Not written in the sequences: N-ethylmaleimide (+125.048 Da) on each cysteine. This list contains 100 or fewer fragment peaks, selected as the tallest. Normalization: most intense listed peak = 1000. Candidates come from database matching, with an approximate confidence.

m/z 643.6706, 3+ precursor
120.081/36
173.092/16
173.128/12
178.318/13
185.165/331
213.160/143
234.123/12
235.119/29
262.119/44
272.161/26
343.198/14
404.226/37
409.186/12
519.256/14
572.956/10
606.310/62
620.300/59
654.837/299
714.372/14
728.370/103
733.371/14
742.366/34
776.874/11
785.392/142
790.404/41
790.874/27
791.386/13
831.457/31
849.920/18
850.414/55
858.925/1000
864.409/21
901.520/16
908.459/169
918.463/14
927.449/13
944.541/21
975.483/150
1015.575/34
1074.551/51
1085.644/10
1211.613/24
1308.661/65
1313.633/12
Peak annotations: 404.226 y3 +QTR, 519.256 y4 +D, 620.300 y5 +T, 790.404 y7 +GI, 918.463 y8 +Q, 975.483 y9 +G, 1074.551 y10 +V, 1211.613 y11 +H, 606.310 y11^2, 1308.661 y12 +P, 654.837 y12^2, 728.370 y13^2 +F, 785.392 y14^2 +N, 858.925 y15^2 +F, 572.956 y15^3, 908.459 y16^2 +V, 213.160 b2 +IV, 776.874 y14-17^2, 849.920 y15-18^2, 850.414 y15-17^2, 185.165 a2, 234.123 internal FN-28, 235.119 internal PH, 262.119 internal FN, 272.161 internal GIT, 409.186 internal FNF, 120.081 immonium F
ID: IVFNFPHVGQGITDQTR
Estimated probability: 0.99
Theoretical neutral mass: 1927.9904 Da | Mass error: -0.2 ppm | Order not shown by the fragments: G11-I12, Q15-R17

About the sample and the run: Organisms in this study: Yarrowia lipolytica and Rhodotorula toruloides. Conditions of this sample: strain: IFO0880; material: cells; method: label-free data-dependent acquisition, Orbitrap Fusion Lumos. Proteolysis was carried out with trypsin. Tandem mass spectra were obtained by HCD.